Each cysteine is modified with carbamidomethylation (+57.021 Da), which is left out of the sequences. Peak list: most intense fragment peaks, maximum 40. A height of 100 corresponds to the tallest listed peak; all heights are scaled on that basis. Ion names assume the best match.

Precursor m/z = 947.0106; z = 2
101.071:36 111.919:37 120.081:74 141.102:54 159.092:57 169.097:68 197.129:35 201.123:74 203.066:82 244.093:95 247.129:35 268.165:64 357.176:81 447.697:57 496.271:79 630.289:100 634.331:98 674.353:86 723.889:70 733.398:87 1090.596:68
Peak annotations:
m/z 247.129: y2 +DL
m/z 197.129: b2 +VP
m/z 268.165: b3 +A
m/z 733.398: b7
m/z 1090.596: b10 +PLF
m/z 723.889: b13^2 +IQD
m/z 357.176: int. IQD
m/z 634.331: int. PALNTH
m/z 101.071: imm(Q)
m/z 120.081: imm(F)
Call: VPALNTHPLFIQDLSDL
Estimated confidence: 0.90
Theoretical neutral mass: 1892.0044 Da | Precursor error: +1.2 ppm | Intensity explained: 45% | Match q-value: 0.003 | From protein: Ferrochelatase (hemH, Q31S00) | Neutral mass: 1892.007 Da | Stretches of unproven order: V1-P2, L4-H7, P8-F10, I11-D13, L14-S15, D16-L17

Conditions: Sample organism: Synechococcus elongatus PCC 7942 = FACHB-805. Recorded for this sample: strain: PCC 7942; material: isolated thylakoid membranes; genotype: wild type; medium: BG11; treatment: growth light (40 µmol photons m-2 s-1); time: 14 days. Peptides were produced with trypsin as the protease. Instrument = Q Exactive.